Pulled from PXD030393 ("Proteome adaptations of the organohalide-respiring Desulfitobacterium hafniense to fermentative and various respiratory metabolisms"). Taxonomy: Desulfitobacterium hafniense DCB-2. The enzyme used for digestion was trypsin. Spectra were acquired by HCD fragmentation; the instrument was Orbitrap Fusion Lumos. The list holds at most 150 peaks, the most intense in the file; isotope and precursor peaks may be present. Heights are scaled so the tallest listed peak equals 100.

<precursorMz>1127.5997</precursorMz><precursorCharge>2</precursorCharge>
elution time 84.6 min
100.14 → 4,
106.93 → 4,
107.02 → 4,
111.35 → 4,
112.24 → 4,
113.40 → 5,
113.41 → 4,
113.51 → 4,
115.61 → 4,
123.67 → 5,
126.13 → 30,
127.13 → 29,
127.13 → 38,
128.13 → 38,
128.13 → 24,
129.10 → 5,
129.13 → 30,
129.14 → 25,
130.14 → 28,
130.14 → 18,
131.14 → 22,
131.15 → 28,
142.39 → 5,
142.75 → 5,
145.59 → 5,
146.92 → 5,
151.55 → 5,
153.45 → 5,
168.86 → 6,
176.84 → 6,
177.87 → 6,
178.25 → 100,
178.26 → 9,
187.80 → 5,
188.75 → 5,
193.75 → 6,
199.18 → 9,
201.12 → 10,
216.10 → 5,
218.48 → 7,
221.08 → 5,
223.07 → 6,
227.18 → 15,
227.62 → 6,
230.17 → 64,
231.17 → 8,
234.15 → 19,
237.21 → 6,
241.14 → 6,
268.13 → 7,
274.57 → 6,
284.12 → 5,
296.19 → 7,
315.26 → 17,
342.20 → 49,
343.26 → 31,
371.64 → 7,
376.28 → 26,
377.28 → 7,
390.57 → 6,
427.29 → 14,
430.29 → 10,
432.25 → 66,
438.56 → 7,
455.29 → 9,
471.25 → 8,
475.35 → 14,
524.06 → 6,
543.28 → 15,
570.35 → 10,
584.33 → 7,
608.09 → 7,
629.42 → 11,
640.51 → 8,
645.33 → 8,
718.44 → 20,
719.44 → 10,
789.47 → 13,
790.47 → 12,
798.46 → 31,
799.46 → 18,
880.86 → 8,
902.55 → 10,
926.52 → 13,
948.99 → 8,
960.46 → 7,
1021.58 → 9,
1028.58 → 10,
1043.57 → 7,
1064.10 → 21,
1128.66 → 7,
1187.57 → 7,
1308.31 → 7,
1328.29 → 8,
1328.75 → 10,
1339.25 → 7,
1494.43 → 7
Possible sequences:
1. [TMT6plex]-LSGM[Oxidation]IDQM[Oxidation]NTLANEVK[TMT6plex] [0.90]
Molecular formula: C89[13C]8H166N22[15N]2O32S2
Monoisotopic mass: 2253.1751 Da
Mass error: +4.3 ppm
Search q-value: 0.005
Taxon: Desulfitobacterium hafniense
Ions assigned: cleaved tag = 230.17, reporter ion = 127.13, reporter ion = 128.13, b1 = 343.26, b6-CH4SO = 798.46, reporter ion = 126.13, reporter ion = 129.13, reporter ion = 127.13, reporter ion = 131.15, reporter ion = 130.14, y1 = 376.28, reporter ion = 129.14, reporter ion = 128.13, reporter ion = 131.14, y4 = 718.44, reporter ion = 130.14, b6-CH4SO+i = 799.46, a1 = 315.26, y2 = 475.35, y5 = 789.47, b7-CH4SO = 926.52, y5+i = 790.47, b4-CH4SO = 570.35, b2 = 430.29, y6 = 902.55, y4+i = 719.44, y10-CH4SO = 1328.75, cleaved tag+i = 231.17, y1+i = 377.28